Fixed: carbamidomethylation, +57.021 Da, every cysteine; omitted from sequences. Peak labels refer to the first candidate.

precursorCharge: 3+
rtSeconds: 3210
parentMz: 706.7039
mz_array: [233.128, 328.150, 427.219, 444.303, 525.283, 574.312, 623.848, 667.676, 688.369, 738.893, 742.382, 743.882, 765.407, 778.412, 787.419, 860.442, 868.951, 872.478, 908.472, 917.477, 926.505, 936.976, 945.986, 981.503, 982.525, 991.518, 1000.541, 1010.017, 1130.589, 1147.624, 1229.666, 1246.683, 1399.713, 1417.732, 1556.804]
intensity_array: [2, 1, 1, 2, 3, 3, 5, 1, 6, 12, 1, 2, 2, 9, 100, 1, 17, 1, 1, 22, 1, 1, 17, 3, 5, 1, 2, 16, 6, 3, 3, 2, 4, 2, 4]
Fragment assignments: y3 +LRR at 444.303, y5 +ED at 688.369, y10 at 1147.624, y10^2 at 574.312, y11 +V at 1246.683, y11^2 at 623.848, y13^2 +TE at 738.893, y14^2 +P at 787.419, y15^2 +Y at 868.951, y16^2 +P at 917.477, y17^2 +G at 945.986, y18^2 +A at 981.503, y19^2 +G at 1010.017, y6-NH3 at 742.382, y8-NH3 at 926.505, y10-NH3 at 1130.589, y11-NH3 at 1229.666, y14-NH3 at 1556.804, y14-H2O^2 at 778.412, y15-NH3^2 at 860.442, y16-H2O^2 at 908.472, y17-H2O^2 at 936.976, int(PTE) at 328.150, int(PTEV) at 427.219
Interpretation: VGAGPYPTEVFGALAEDLRR - almost certain, 99%
Elemental formula: C95H148N26O29 | Theoretical neutral mass: 2117.0906 Da | Precursor error: -0.3 ppm | Matched intensity: 90% | Bonds covered: 11 of 19 | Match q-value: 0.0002 | Source protein: Adenylosuccinate synthetase (PPAR00522_LOCUS1097, A0A7S0UPU2) | Location: 321-340 | Measured neutral mass: 2117.090 Da | Order not shown by the fragments: T8-E9, F11-A15, E16-D17, L18-R20

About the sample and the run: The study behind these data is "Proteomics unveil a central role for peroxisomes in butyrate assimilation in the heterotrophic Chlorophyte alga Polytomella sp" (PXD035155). This one is from Polytomella sp. SAG 198.80. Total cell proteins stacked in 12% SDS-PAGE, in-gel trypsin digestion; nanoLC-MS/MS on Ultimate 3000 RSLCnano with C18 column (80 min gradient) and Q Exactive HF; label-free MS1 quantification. The sample: strain: SAG 198.80; material: cells; medium: HAP medium with acetate (1 gC/L); time: exponential growth phase. Protein cleavage by trypsin. Source instrument: Q Exactive HF.